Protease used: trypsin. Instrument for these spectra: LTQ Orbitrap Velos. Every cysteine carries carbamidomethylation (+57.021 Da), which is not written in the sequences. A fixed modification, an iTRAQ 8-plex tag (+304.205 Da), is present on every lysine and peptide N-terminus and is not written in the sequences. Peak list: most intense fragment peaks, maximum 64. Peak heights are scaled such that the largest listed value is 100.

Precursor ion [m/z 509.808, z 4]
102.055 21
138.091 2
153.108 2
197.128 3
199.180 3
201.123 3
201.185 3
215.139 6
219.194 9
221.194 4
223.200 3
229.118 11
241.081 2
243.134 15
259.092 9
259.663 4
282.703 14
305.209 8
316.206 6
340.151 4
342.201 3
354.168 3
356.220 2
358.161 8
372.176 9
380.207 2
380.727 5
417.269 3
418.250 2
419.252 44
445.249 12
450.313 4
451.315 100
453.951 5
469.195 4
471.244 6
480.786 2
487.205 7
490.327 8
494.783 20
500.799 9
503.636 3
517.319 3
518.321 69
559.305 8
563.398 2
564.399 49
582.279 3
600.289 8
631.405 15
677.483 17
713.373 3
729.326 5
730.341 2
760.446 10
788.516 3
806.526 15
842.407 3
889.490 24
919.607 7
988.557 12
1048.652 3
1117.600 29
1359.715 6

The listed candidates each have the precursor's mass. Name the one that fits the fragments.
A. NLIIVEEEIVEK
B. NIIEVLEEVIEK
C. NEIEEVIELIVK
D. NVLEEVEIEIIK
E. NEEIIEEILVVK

NVLEEVEIEIIK, choice D.

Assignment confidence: almost certain, 99%
Fragment ions:
102.055,immonium E
201.123,int EV-CO
215.139,int LE-CO
229.118,int EV
241.081,int EE-H2O
243.134,int LE
259.092,int EE
282.703,y2++
305.209,whole tag
340.151,int EEV-H2O
342.201,int VLE
358.161,int EEV
372.176,int LEE
419.252,b1
451.315,y1
471.244,int VLEE
490.327,a2
518.321,b2
564.399,y2
631.405,b3
677.483,y3
760.446,b4
788.516,y4-H2O
806.526,y4
889.490,b5
919.607,y5
988.557,b6
1048.652,y6
1117.600,b7
1359.715,b9